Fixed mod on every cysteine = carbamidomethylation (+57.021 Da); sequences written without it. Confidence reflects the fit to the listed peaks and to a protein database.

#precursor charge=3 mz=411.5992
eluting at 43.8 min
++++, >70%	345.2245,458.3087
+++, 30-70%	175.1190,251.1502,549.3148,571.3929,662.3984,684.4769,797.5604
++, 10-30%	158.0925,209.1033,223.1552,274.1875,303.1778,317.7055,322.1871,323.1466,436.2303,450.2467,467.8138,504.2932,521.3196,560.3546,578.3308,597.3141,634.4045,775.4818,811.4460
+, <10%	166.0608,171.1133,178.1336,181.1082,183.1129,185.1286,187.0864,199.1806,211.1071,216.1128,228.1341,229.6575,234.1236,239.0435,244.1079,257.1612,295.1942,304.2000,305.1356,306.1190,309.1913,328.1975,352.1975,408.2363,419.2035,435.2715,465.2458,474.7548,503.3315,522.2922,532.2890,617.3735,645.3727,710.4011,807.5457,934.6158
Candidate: LNAHLLILAVR
Conf.: 99%
Mods: none; Calculated monoisotopic mass: 1231.7765 Da; Error: -0.6 ppm; Cleavages seen: 10 of 10; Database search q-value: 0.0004; Precursor neutral mass: 1231.776 Da
Fragment assignments:
158.09: y1-17
175.12: y1
181.11: int(AH-28)
185.13: int(LA)
209.10: int(AH)
211.11: b2-17
223.16: int(HL-28)
228.13: b2
229.66: y4^2+
251.15: int(HL)
257.16: y2-17
274.19: y2
322.19: int(AHL)
323.15: int(NAH)
328.20: y3-17
345.22: y3
408.24: a4
419.20: b4-17
435.27: int(AHLL)
436.23: b4
458.31: y4
467.81: y8^2+
503.33: y9^2+
521.32: a5
532.29: b5-17
549.31: b5
560.35: y10^2+
571.39: y5
634.40: a6
645.37: b6-17
662.40: b6
684.48: y6
775.48: b7
797.56: y7
934.62: y8
Probable second peptide in the scan: GILHTIFFQR (3+, m/z 411.24): b2 171.11, y2 303.18, y3 450.25, y4 597.31, y5 710.40, y6 811.45

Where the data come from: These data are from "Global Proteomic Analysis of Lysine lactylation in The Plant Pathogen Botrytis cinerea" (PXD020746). Recorded for this sample: organism: Botrytis cinerea; strain: B05.10; material: mycelium; genotype: wild type; medium: YEPD; extract: anti-lactyllysine enriched tryptic peptides. Proteolysis was carried out with trypsin. Peptides were fragmented with HCD and the spectra were recorded on Q Exactive HF.